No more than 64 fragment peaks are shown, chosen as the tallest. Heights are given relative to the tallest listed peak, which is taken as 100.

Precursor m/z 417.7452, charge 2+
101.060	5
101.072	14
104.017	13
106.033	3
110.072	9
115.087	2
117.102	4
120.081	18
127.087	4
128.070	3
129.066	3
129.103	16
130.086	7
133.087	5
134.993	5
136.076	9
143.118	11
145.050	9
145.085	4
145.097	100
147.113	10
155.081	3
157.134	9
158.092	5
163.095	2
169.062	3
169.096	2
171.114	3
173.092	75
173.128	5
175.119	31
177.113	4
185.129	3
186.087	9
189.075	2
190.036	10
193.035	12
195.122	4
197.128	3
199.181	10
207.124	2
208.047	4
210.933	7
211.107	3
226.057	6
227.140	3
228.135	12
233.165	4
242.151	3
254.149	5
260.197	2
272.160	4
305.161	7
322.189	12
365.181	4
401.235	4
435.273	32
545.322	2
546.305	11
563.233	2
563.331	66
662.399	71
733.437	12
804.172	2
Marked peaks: y1 +R at 175.119; y2 +F at 322.189; y3 +L at 435.273; y4 +Q at 563.331; y5 +V at 662.399; y6 +A at 733.437; b2 +TA at 173.092; b3 +V at 272.160; y1-NH3 at 158.092; y2-NH3 at 305.161; y4-H2O at 545.322; y4-NH3 at 546.305; b2-H2O at 155.081; b3-H2O at 254.149; a2 at 145.097; int AV-CO at 143.118; int AV at 171.114; int VQ at 228.135; int QL at 242.151; imm Q at 101.072; imm F at 120.081
Putative peptide: TAVQLFR
P(correct): 0.99
Modified residues: none | Backbone bonds with an ion: 6 of 6 | From protein: Uncharacterized HTH-type transcriptional regulator YcgE (ycgE, O31472) | Position in protein: 13-19 | Organism: Bacillus subtilis

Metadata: Source species: Bacillus subtilis subsp. subtilis str. 168. The proteins underwent trypsin digestion. Instrument = Q Exactive.